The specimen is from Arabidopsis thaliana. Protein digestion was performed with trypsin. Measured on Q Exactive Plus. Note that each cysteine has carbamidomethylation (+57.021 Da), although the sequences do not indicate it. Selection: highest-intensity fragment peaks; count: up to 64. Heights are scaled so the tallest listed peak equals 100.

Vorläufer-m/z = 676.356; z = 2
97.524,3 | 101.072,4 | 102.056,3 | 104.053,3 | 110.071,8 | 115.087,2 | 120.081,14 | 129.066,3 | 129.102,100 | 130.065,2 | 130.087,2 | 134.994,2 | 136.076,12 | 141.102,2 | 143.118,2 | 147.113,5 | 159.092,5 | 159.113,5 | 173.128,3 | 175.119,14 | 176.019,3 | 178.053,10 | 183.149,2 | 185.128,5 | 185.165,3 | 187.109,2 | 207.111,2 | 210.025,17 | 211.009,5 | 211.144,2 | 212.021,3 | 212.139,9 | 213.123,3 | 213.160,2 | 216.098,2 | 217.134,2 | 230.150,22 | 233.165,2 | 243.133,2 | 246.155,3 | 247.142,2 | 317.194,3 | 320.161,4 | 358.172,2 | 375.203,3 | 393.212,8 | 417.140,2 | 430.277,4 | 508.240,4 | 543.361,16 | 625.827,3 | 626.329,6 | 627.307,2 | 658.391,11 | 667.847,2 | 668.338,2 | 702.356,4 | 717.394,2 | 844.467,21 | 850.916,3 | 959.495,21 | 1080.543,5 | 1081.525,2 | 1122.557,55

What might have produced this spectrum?
TKYDWDLLAAR
Match confidence: 0.99

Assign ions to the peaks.
| m/z | ion |
|---|---|
| 1122.557 | y9 |
| 230.150 | b2 |
| 959.495 | y8 |
| 844.467 | y7 |
| 543.361 | y5 |
| 175.119 | y1 |
| 136.076 | immonium Y |
| 658.391 | y6 |
| 212.139 | b2-H2O |
| 393.212 | b3 |
| 185.128 | internal LA |
| 159.092 | immonium W |
| 508.240 | b4 |
| 430.277 | y4 |
| 625.827 | y10 2+ |
| 317.194 | y3 |
| 375.203 | b3-H2O |
| 213.123 | b2-NH3 |
| 246.155 | y2 |
| 417.140 | internal DWD |

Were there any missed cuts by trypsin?
n = 1; after K2.

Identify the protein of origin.
110 kDa U5 small nuclear ribonucleoprotein component CLO (CLO, Q9LNC5), residues 734 to 744; number of other genes with the same peptide: 8.

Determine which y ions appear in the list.
y1, y2, y3, y4, y5, y6, y7, y8, y9 and y10.

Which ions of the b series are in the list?
b2, b3 and b4.